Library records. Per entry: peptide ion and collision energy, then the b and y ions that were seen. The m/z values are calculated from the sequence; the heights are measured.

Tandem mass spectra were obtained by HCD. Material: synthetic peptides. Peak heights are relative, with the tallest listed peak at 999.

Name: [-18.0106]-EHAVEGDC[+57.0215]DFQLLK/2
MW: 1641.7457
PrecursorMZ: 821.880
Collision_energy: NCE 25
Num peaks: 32
147.1128 160 y1
249.0982 569 b2
260.1969 200 y2
320.1353 999 b3
373.2809 150 y3
419.2037 879 b4
498.1798 10 b9²⁺
501.3395 90 y4
548.2463 739 b5
571.7140 30 b10²⁺
605.2678 100 b6
612.7819 20 y10²⁺
635.7433 50 b11²⁺
648.4079 150 y5
662.3161 20 y11²⁺
692.2853 60 b12²⁺
697.8347 20 y12²⁺
720.2947 140 b7
748.8274 20 b13²⁺
763.4349 50 y6
880.3254 20 b8
923.4655 170 y7
995.3524 130 b9
1038.4924 110 y8
1095.5139 909 y9
1142.4208 80 b10
1224.5565 879 y10
1270.4794 160 b11
1323.6249 280 y11
1383.5634 120 b12
1394.6620 180 y12
1496.6475 80 b13

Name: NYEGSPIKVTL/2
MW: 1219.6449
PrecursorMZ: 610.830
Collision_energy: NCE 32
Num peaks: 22
132.1019 250 y1
233.1496 589 y2
278.1135 999 b2
332.2180 30 y3
335.7285 50 y6²⁺
407.1561 609 b3
445.2243 30 b8²⁺
460.3130 490 y4
464.1776 60 b4
494.7585 20 b9²⁺
545.2824 30 b10²⁺
551.2096 120 b5
573.3970 40 y5
648.2624 20 b6
670.4498 629 y6
757.4818 110 y7
761.3464 110 b7
814.5033 470 y8
889.4414 90 b8
943.5459 659 y9
988.5098 330 b9
1089.5575 100 b10

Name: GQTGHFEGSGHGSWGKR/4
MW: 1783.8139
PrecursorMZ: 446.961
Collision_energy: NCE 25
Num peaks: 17
175.1190 30 y1
186.0873 130 b2
287.1350 10 b3
345.6877 30 y6²⁺
360.2354 20 y3
414.2172 20 y7²⁺
435.5425 30 y12³⁺
481.2289 180 y13³⁺
486.2439 10 y9²⁺
500.2360 160 y14³⁺
514.7546 110 y10²⁺
533.9186 999 y15³⁺
546.3147 30 y4
579.2759 60 y11²⁺
633.3467 20 y5
652.8102 140 y12²⁺
690.3682 70 y6